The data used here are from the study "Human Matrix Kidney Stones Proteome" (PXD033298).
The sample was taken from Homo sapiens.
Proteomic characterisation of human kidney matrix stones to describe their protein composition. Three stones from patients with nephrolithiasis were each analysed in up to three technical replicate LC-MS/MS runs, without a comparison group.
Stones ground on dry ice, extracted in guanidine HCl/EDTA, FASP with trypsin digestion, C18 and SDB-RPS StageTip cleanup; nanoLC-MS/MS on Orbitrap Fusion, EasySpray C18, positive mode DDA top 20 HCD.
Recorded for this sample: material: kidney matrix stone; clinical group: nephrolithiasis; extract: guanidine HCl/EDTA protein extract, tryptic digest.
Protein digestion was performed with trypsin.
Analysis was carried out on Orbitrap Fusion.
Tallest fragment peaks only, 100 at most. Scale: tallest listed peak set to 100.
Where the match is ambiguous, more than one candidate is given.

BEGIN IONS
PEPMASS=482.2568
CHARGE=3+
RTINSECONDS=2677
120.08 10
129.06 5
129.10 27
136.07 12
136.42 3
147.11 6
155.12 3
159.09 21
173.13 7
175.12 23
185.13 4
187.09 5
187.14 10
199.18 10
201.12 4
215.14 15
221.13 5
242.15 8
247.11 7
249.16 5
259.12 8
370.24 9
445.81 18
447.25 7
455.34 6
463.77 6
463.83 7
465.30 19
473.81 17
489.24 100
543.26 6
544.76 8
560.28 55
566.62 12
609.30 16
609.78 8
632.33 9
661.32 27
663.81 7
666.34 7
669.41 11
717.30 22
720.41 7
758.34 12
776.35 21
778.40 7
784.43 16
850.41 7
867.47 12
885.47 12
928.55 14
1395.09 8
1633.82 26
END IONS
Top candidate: KLQIWDTAGQER, 0.35 or KIQLWDTAGQER, 0.30 or KLQLWDTAGQER, 0.30
Observed mass: 1443.749 Da
Assigned peaks (top candidate): internal AG = 129.06, Imm-W = 159.09, y(1) = 175.12, internal LQ = 242.15, b(3) = 370.24, y(4) = 489.24, y(5)-NH3 = 543.26, y(5) = 560.28, y(6) = 661.32, b(5) = 669.41, y(7)-H2O = 758.34, y(7) = 776.35, b(6) = 784.43, b(7)-H2O = 867.47, b(7) = 885.47